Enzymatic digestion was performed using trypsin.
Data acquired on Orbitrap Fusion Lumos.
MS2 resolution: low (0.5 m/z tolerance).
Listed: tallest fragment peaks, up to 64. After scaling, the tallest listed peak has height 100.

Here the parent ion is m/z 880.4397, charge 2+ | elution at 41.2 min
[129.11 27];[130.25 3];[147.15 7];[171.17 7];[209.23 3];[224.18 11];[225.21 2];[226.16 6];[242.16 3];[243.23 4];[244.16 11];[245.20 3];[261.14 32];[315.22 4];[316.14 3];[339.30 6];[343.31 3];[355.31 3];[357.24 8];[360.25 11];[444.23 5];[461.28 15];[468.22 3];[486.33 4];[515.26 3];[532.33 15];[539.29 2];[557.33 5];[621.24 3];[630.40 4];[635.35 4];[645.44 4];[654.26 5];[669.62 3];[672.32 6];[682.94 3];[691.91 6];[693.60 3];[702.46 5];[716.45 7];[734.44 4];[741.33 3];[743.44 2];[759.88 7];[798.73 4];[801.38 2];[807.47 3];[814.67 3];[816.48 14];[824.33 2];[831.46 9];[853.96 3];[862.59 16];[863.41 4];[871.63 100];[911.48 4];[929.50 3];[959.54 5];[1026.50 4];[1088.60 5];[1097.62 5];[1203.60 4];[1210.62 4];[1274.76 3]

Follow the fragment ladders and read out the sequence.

A neutral mass of 1758.865 Da follows from the precursor at m/z 880.4397 with charge 2+.

y ladder, starting at 19.018 for water plus a proton, read from the C-terminus:
y1 147.15: +128.13 = K/Q
y2 261.14: +113.99 = N
y3 360.25: +99.11 = V
y4 461.28: +101.03 = T
y5 532.33: +71.05 = A
y6 645.44: +113.11 = L/I
y7 716.45: +71.01 = A
y8 831.46: +115.01 = D
y9 959.54: +128.08 = K/Q
y10 1088.60: +129.06 = E
y11 1203.60: +115.00 = D
y12 1274.76: +71.16 = A
MH+ - last y ion: 485.11 = a gap (residues unknown)

b-ion series, N-terminus onward, starting at 1.007 (a proton):
b2 242.16: +241.15 = a gap that fits K/Q + L/I (order open)
b3 357.24: +115.08 = D
b4 486.33: +129.09 = E
b5 557.33: +71.00 = A
b6 672.32: +114.99 = D
b7 801.38: +129.06 = E
b8 929.50: +128.12 = K/Q

Reading, N- to C-terminus: <241.15>DEADE(K/Q)DALATVN(K/Q) (unresolved stretches are given as masses). Read L as L or I.

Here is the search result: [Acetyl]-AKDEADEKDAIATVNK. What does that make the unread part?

241.15: [Acetyl]-AK, 241.143 by calculation
Total: 1758.864 Da calculated, 1758.865 Da from the precursor.

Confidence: 0.85
Explained peaks: y1-H2O 129.11, y1 147.15, b2-H2O 224.18, b2 242.16, y2-H2O 243.23, y2-NH3 244.16, y2 261.14, b3-H2O 339.30, y3-NH3 343.31, b3 357.24, y3 360.25, y4-NH3 444.23, y4 461.28, b4-H2O 468.22, b4 486.33, y5-NH3 515.26, y5 532.33, b5-H2O 539.29, b5 557.33, y6 645.44, b6-H2O 654.26, b6 672.32, y13^2 702.46, y7 716.45, y14^2 759.88, b7 801.38, y8 831.46, precursor-H2O^2 871.63, b8-H2O 911.48, b8 929.50, y9 959.54, b9-H2O 1026.50, y10 1088.60, y11 1203.60, b11-H2O 1210.62, y12 1274.76